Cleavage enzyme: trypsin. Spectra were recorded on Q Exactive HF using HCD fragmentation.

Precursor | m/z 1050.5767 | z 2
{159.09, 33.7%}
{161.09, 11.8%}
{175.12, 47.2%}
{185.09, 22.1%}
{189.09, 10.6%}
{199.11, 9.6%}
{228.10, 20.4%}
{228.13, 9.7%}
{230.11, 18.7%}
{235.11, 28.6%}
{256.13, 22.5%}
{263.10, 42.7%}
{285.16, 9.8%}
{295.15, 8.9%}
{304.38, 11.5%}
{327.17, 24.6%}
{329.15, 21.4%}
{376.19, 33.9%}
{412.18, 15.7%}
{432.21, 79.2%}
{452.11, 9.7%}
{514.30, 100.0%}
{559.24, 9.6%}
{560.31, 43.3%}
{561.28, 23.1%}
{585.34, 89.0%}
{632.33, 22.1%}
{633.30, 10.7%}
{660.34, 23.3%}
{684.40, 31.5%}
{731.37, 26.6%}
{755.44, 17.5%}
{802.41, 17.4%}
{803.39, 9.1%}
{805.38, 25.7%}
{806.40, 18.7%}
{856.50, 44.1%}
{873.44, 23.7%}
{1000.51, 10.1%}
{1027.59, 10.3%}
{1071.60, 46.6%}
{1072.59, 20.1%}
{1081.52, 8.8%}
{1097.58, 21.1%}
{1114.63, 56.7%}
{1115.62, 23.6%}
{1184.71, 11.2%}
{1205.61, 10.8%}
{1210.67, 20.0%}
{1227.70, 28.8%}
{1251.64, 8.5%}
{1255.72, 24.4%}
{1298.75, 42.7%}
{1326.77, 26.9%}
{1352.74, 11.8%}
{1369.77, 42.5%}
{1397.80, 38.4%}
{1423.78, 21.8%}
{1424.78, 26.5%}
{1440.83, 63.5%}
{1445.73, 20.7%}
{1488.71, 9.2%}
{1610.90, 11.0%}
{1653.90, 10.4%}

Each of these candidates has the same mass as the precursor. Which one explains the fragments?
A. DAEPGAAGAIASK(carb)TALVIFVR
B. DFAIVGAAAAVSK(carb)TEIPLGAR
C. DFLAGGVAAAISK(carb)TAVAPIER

Result: C, DFLAGGVAAAISK(carb)TAVAPIER.

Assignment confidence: 0.90
Peaks accounted for:
y1 175.12
y4 514.30
y5 585.34
y6 684.40
y7 755.44
y8 856.50
y9 1027.59
y10 1114.63
y11 1227.70
y12 1298.75
y13 1369.77
y14 1440.83
b2 263.10
b3 376.19
b7 660.34
b8 731.37
b9 802.41
b10 873.44
y11-NH3 1210.67
y13-NH3 1352.74
y14-NH3 1423.78
a2 235.11
internal GVA 228.13
internal AGGV 285.16
y14-NH3 13C 1424.78